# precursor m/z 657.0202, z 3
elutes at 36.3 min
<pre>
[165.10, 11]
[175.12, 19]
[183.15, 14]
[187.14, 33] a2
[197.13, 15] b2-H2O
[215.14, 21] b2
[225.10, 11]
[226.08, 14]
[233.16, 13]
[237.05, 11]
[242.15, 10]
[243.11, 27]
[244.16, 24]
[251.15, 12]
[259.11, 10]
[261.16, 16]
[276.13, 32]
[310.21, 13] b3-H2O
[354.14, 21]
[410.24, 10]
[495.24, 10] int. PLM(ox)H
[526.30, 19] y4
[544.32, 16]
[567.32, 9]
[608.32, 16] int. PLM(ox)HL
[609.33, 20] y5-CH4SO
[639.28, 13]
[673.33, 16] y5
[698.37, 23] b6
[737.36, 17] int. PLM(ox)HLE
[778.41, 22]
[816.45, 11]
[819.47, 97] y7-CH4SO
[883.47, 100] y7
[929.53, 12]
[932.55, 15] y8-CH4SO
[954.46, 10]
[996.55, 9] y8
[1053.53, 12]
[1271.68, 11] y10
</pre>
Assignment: ITLQNQFQIPLM(ox)HLEK (prob. 90%)
Elemental formula: C89H145N23O25S; Precursor error: -5.8 ppm; Share of listed intensity explained: 55%; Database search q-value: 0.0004; Measured neutral mass: 1968.039 Da; Order not fixed by the main ion series: I1-T2, L3-Q6, F7-Q8, P10-L11, H13-K16

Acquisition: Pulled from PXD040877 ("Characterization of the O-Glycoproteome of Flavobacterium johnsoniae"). The sample was sourced from Flavobacterium johnsoniae UW101. Recorded for this sample: strain: UW101; material: soluble fraction; extract: SDS-PAGE gel bands, trypsin digest. Proteolysis: trypsin. Instrument used: Orbitrap Fusion Lumos.